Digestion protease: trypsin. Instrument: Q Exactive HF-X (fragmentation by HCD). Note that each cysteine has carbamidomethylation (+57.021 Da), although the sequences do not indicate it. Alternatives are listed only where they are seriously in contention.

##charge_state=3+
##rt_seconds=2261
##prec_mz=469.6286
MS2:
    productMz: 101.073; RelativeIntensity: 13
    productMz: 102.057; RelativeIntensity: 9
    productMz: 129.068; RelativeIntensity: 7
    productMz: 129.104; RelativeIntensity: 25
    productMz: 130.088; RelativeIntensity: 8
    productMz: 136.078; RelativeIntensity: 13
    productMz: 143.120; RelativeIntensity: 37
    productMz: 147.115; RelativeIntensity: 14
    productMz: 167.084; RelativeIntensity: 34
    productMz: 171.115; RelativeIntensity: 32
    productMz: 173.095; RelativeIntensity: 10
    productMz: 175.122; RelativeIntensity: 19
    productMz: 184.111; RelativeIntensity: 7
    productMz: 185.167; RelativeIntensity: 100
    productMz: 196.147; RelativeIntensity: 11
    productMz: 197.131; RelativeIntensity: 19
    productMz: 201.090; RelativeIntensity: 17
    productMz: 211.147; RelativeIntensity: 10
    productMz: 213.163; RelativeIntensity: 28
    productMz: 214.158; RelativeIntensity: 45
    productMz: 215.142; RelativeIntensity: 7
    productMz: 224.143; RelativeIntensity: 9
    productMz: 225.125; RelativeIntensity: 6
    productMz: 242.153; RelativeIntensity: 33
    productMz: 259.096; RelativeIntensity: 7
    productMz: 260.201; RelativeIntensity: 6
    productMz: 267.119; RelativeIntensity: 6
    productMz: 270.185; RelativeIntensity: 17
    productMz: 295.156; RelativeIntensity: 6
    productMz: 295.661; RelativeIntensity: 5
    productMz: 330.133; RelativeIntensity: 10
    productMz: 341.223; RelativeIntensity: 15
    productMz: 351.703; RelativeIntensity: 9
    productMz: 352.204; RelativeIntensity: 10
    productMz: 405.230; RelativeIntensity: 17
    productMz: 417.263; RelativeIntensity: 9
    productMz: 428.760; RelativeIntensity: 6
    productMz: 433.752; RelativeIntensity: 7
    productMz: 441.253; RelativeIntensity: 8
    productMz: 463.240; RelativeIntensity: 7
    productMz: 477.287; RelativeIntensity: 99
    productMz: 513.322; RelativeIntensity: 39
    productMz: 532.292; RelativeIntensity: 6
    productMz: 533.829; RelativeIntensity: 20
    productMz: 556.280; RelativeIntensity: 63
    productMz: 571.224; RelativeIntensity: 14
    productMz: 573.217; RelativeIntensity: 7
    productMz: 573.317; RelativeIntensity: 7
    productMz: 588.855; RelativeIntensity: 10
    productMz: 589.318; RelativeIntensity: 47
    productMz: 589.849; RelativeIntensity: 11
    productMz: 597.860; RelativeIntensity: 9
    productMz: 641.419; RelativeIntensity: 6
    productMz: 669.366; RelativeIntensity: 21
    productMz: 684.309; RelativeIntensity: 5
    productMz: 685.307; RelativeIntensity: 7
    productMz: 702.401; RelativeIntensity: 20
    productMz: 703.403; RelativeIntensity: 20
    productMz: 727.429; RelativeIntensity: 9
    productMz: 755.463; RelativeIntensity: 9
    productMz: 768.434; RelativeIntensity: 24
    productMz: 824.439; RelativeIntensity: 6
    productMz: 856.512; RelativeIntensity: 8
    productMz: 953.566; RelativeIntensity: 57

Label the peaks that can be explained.
175.122 = y1+ +R; 513.322 = y4+ +PIQ; 641.419 = y5+ +K; 755.463 = y6+ +N; 856.512 = y7+ +T; 428.760 = y7++; 953.566 = y8+ +P; 477.287 = y8++; 533.829 = y9++ +I; 597.860 = y10++ +Q; 213.163 = b2+ +VI; 341.223 = b3+ +Q; 588.855 = y10-H2O++; 185.167 = a2+; 441.253 = int. PTNK; 101.073 = Q immonium

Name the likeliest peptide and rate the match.
VIQIPTNKPIQR
How sure: 0.99

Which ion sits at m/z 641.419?
m/z 641.419 = y5+; the last 5 residues (KPIQR), charge 1+.

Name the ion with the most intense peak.
m/z 185.167 corresponds to a2+, i.e. the first 2 residues (VI), charge 1+, minus CO.